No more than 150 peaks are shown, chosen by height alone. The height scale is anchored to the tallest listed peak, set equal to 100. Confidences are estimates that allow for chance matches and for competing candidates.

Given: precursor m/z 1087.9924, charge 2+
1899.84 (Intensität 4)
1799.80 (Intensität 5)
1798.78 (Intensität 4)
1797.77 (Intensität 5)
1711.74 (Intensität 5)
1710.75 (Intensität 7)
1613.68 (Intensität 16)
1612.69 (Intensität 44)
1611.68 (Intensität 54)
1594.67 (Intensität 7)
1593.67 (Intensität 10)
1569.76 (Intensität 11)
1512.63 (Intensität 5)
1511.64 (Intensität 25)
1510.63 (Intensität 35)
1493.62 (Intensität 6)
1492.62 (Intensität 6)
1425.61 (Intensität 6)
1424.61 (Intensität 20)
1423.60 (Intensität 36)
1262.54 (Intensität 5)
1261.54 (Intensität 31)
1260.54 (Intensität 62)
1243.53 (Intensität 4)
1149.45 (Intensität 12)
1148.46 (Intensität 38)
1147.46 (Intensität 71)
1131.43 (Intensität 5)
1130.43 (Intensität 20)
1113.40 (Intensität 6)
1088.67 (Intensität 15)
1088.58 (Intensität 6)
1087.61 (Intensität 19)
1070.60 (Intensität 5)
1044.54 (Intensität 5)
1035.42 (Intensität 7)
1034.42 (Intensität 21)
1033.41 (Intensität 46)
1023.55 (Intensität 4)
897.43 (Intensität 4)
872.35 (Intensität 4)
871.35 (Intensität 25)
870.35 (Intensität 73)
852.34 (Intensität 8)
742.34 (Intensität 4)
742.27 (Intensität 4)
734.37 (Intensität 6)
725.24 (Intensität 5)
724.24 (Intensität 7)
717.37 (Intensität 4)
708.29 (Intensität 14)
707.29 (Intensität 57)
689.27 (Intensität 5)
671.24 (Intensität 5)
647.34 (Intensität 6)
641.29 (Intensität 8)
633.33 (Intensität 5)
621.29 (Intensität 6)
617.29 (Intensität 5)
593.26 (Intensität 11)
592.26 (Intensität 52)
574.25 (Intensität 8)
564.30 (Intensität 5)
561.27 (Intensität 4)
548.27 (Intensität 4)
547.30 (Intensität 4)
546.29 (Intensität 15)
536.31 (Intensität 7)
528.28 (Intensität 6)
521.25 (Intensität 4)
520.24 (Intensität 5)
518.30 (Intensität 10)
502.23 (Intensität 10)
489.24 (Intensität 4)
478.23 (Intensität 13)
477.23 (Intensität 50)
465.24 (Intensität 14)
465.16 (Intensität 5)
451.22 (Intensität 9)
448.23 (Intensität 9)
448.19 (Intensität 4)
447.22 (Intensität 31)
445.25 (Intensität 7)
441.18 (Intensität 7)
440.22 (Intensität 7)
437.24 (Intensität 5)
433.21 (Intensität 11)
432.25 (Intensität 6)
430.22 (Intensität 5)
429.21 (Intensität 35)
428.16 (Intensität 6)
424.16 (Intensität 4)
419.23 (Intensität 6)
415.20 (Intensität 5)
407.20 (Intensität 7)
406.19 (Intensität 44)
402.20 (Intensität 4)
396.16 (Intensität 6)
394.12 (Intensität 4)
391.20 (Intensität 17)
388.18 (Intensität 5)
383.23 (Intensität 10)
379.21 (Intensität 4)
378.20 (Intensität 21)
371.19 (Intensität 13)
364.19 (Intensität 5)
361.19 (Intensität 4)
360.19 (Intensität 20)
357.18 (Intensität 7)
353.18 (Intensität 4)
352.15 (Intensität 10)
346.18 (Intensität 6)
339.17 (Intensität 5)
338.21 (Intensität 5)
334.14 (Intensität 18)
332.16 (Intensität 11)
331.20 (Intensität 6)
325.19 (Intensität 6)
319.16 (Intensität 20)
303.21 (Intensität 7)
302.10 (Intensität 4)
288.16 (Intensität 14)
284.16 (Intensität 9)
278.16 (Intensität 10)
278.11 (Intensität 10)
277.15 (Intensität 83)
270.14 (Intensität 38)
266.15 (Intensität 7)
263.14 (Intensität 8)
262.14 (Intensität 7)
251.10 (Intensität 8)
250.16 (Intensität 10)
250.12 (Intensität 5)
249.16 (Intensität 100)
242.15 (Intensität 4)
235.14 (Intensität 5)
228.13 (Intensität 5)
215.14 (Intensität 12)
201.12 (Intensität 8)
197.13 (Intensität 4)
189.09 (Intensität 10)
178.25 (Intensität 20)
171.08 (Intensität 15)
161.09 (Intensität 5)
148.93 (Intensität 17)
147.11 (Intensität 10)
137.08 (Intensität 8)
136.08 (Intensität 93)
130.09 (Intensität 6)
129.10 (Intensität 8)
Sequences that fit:
#1 YLTSVTSYINYYDDASGDK, 0.99
Modifications: none | Elemental formula: C97H139N21O36 | Calculated monoisotopic mass: 2173.9692 Da | Mass error: +0.5 ppm | Share of listed intensity explained: 79%
Interpreted peaks: 147.11 is y1; 262.14 is y2; 319.16 is y3; 406.19 is y4; 477.23 is y5; 592.26 is y6; 707.29 is y7; 870.35 is y8; 1033.41 is y9; 1147.46 is y10; 1260.54 is y11; 1423.60 is y12; 1510.63 is y13; 1611.68 is y14; 1710.75 is y15; 277.15 is b2; 378.20 is b3; 465.24 is b4; 564.30 is b5; 129.10 is y1-H2O; 130.09 is y1-NH3; 388.18 is y4-H2O; 574.25 is y6-H2O; 689.27 is y7-H2O; 852.34 is y8-H2O; 1130.43 is y10-NH3; 1492.62 is y13-H2O; 1493.62 is y13-NH3; 1593.67 is y14-H2O; 360.19 is b3-H2O; 447.22 is b4-H2O; 546.29 is b5-H2O; 647.34 is b6-H2O; 734.37 is b7-H2O; 897.43 is b8-H2O; 249.16 is a2; 437.24 is a4; 536.31 is a5; 161.09 is internal TS-CO; 171.08 is internal TS-H2O; 189.09 is internal TS; 197.13 is internal LT-H2O; 201.12 is internal VT; 215.14 is internal LT; 228.13 is internal IN; 250.12 is internal NY-CO; 251.10 is internal SY; 270.14 is internal TSV-H2O; 278.11 is internal NY; 288.16 is internal TSV; 302.10 is internal DDA; 334.14 is internal TSY-H2O; 346.18 is internal SYI-H2O; 352.15 is internal TSY; 364.19 is internal SYI; 391.20 is internal YIN; 394.12 is internal YDD; 441.18 is internal NYY; 451.22 is internal VTSY; 465.16 is internal YDDA; 478.23 is internal SYIN; 136.08 is imm. Y; 137.08 is imm. Y M+1; 250.16 is a2 M+1; 278.16 is b2 M+1; 361.19 is b3-H2O M+1; 379.21 is b3 M+1; 407.20 is y4 M+1; 448.23 is b4-H2O M+1; 547.30 is b5-H2O M+1; 593.26 is y6 M+1; 708.29 is y7 M+1; 871.35 is y8 M+1; 872.35 is y8 M+2; 1034.42 is y9 M+1; 1035.42 is y9 M+2; 1131.43 is y10-NH3 M+1; 1148.46 is y10 M+1; 1149.45 is y10 M+2; 1261.54 is y11 M+1; 1262.54 is y11 M+2; 1424.61 is y12 M+1; 1425.61 is y12 M+2; 1511.64 is y13 M+1; 1512.63 is y13 M+2; 1594.67 is y14-H2O M+1; 1612.69 is y14 M+1; 1613.68 is y14 M+2; 1711.74 is y15 M+1

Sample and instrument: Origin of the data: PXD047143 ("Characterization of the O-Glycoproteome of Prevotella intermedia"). Sample origin: Prevotella intermedia ATCC 25611 = DSM 20706. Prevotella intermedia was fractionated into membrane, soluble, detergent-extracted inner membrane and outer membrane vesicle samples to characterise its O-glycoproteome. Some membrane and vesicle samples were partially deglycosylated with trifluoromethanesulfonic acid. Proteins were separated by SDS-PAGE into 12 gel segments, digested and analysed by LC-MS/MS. Conditions of this sample: strain: ATCC 25611. Cleavage enzyme: trypsin. Acquired on Orbitrap Fusion Lumos.